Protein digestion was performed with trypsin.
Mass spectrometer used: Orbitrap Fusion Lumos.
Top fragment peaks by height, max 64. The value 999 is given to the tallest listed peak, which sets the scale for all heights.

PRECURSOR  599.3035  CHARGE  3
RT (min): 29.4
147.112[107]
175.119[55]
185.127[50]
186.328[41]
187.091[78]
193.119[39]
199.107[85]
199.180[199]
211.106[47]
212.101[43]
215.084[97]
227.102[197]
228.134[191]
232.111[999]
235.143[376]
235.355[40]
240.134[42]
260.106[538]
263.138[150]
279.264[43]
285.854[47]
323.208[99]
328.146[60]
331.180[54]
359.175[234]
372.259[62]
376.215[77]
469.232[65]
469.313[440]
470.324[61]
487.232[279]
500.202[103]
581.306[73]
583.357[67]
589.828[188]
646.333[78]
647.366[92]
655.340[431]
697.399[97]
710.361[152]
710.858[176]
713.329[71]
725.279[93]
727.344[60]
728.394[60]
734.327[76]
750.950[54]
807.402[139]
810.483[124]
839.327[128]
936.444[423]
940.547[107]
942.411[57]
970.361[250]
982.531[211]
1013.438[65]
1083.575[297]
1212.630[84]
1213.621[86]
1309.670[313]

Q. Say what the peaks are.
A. 147.112 y1+, 199.107 int(PE-CO), 212.101 int(NP), 227.102 int(PE), 228.134 int(VQ), 232.111 a2+, 260.106 b2+, 323.208 int(PPK), 331.180 a3+, 359.175 b3+, 372.259 y3+, 469.313 y4+, 487.232 b4+, 500.202 int(PETGD), 583.357 y5+, 646.333 y12-H2O++, 655.340 y12++, 697.399 y6+, 710.361 y13-H2O++, 710.858 y13-NH3++, 713.329 b6+, 810.483 y7+, 982.531 y9+, 1083.575 y10+, 1212.630 y11+, 1309.670 y12+

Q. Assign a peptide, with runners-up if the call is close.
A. {"C[Carbamidomethyl]VVQPETGDLNNPPKK": "almost certain"}

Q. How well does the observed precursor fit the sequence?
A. The calculated value is m/z 599.3051, and the resulting error is -2.6 ppm.

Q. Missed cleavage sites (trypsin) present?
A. No cut occurred after K15, so the count is 1.